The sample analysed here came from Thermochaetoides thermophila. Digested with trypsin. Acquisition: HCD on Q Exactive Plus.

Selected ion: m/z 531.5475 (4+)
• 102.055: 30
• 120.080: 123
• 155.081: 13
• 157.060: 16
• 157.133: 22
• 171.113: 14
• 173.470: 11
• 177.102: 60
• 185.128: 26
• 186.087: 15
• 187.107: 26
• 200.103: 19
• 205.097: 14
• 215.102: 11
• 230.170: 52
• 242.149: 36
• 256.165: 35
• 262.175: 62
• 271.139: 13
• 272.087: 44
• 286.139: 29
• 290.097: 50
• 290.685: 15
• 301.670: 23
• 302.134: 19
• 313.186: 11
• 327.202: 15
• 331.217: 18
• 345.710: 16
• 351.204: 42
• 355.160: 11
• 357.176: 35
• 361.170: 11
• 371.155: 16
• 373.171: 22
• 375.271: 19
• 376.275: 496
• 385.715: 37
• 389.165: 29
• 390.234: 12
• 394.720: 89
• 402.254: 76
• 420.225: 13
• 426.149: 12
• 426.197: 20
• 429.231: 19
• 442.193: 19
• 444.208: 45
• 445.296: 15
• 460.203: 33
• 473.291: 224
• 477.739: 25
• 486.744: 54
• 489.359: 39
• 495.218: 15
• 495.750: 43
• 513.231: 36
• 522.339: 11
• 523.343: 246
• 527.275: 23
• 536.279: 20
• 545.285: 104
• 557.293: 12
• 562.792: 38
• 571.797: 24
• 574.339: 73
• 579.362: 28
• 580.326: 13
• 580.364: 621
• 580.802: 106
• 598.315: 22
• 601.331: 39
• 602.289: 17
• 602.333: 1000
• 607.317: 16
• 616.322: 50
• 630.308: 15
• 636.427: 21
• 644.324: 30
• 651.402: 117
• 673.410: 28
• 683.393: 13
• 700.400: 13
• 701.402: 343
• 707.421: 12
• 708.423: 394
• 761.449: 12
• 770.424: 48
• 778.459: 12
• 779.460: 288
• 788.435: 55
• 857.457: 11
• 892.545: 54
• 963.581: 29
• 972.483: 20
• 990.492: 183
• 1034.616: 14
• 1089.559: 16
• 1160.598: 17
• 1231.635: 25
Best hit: (tmt)-TAAEVSSDVAAIAGAGFK(tmt), probability 99%
Mods: a TMT 6/10/11-plex tag on the N-terminus and a TMT 6/10/11-plex tag on K18
Formula: C88[13C]8H157N21[15N]2O30
Precursor error: -3.1 ppm
Share of listed intensity explained: 80%
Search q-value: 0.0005
Protein match: Probable beta-glucosidase btgE (CTHT_0059730, G0SEU4)
Residues: 306-323
Neutral mass: 2122.161 Da
Order taken from the database: S7-D8
Annotation: 376.28: y1, 523.34: y2, 262.18: y2(2+), 580.36: y3, 290.69: y3(2+), 651.40: y4, 708.42: y5, 779.46: y6, 390.23: y6(2+), 892.55: y7, 963.58: y8, 1034.62: y9, 331.22: b1, 402.25: b2, 473.29: b3, 602.33: b4, 701.40: b5, 788.44: b6, 990.49: b8, 1089.56: b9, 1160.60: b10, 1231.64: b11, 683.39: b5-H2O, 770.42: b6-H2O, 857.46: b7-H2O, 972.48: b8-H2O, 445.30: a3, 574.34: a4, 673.41: a5, 157.13: internal AI-CO, 171.11: internal VA, 177.10: internal GF-CO, 185.13: internal AI, 186.09: internal GAG, 187.11: internal VS, 200.10: internal AGA, 205.10: internal GF, 215.10: internal DV, 242.15: internal VAA, 256.17: internal AAI, 272.09: internal SSD-H2O, 286.14: internal DVA, 290.10: internal SSD, 302.13: internal SDV, 313.19: internal AIAG, 327.20: internal AAIA, 357.18: internal DVAA, 373.17: internal SDVA, 389.17: internal VSSD, 102.06: E immonium, 120.08: F immonium, 230.17: tag ion